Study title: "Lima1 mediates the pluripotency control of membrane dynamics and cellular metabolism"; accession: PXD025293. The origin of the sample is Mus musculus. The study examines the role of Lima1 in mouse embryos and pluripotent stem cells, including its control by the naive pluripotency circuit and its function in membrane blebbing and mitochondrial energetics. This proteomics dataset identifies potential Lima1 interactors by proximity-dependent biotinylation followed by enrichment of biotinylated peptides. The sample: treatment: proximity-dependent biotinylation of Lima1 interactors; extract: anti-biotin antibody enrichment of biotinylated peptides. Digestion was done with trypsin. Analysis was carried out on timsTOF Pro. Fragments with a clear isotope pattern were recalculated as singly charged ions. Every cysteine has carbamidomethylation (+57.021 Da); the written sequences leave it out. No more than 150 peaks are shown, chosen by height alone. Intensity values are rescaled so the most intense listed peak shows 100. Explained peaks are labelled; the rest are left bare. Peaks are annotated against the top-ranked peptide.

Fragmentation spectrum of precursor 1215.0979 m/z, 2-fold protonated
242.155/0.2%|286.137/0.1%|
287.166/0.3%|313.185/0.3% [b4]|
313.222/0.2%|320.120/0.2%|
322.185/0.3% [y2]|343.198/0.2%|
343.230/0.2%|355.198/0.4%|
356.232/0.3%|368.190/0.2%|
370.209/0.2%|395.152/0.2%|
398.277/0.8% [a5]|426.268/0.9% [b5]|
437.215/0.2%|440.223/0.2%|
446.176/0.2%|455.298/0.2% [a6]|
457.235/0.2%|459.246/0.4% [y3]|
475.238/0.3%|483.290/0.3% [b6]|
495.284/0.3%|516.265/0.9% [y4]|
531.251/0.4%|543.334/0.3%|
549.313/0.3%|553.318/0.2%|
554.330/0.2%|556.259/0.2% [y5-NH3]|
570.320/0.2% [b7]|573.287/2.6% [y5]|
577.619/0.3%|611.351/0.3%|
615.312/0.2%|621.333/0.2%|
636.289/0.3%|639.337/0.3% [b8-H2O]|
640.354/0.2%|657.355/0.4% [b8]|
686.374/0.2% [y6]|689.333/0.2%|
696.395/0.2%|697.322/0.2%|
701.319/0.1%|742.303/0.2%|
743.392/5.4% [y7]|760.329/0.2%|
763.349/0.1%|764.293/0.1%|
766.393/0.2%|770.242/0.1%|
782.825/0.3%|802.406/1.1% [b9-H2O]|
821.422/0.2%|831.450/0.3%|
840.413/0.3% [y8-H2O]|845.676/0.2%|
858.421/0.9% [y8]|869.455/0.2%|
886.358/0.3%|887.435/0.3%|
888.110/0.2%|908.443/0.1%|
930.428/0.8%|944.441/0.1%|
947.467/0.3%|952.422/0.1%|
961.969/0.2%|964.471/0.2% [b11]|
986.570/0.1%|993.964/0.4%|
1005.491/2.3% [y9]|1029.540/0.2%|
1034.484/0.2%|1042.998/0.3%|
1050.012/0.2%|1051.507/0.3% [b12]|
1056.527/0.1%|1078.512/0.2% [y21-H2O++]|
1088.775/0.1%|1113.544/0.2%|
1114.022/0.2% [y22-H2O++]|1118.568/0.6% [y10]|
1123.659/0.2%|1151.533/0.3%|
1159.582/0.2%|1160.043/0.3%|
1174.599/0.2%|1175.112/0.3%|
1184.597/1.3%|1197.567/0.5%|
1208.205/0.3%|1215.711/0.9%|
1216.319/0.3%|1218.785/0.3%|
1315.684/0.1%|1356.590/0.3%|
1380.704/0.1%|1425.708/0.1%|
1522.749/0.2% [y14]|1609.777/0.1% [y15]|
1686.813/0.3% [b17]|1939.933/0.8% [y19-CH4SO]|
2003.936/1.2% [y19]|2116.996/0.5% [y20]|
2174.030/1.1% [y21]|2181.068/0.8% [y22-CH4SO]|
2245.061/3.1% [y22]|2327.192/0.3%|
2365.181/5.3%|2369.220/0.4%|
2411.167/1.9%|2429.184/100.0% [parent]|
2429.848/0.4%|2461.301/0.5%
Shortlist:
- IAAGLGSSYSGSM(ox)LLFDGLGGHFR, fairly high, 90%
Calculated mass: 2428.1845 Da | Error: -1.4 ppm | Cleavages seen: 20 of 23 | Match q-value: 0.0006 | Precursor neutral mass: 2428.181 Da | Residues the ladder does not order: I1-A2, M13-L14, F23-R24